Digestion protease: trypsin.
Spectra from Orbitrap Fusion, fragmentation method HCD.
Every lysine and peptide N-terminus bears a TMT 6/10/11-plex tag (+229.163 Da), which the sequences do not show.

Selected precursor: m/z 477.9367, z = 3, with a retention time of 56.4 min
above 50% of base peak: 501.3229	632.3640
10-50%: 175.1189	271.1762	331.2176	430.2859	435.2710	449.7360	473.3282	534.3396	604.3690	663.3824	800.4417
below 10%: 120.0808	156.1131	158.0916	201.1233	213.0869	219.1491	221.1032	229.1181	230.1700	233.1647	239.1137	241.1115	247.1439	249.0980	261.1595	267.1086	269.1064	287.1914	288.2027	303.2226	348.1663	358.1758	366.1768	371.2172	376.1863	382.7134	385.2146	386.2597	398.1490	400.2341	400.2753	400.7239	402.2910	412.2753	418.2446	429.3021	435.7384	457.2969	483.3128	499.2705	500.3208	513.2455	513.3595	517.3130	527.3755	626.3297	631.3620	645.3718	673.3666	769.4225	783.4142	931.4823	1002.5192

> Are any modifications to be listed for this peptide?
No modifications to list.

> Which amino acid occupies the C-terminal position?
Arginine, R.

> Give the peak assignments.
175.1189 y1+ | 288.2027 y2+ | 435.2710 y3+ | 534.3396 y4+ | 663.3824 y5+ | 800.4417 y6+ | 400.7239 y6++ | 931.4823 y7+ | 1002.5192 y8+ | 331.2176 b1+ | 430.2859 b2+ | 501.3229 b3+ | 632.3640 b4+ | 769.4225 b5+ | 385.2146 b5++ | 449.7360 b6++ | 499.2705 b7++ | 158.0916 y1-NH3+ | 271.1762 y2-NH3+ | 418.2446 y3-NH3+ | 517.3130 y4-NH3+ | 645.3718 y5-H2O+ | 783.4142 y6-NH3+ | 412.2753 b2-H2O+ | 483.3128 b3-H2O+ | 303.2226 a1+ | 402.2910 a2+ | 473.3282 a3+ | 604.3690 a4+ | 201.1233 internal EV-CO | 219.1491 internal VF-CO | 229.1181 internal EV | 233.1647 internal FL-CO | 239.1137 internal HE-CO | 241.1115 internal MH-CO | 247.1439 internal VF | 249.0980 internal HE-H2O | 261.1595 internal FL | 267.1086 internal HE | 269.1064 internal MH | 348.1663 internal HEV-H2O | 358.1758 internal EVF-H2O | 366.1768 internal HEV | 376.1863 internal EVF | 398.1490 internal MHE | 513.2455 internal HEVF | 120.0808 immonium F | 230.1700 cleaved tag

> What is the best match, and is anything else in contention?
TVAMHEVFLR [99%]

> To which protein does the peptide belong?
Sorting nexin 6, isoform B (Snx6, M9NDI3), residues 182 to 191.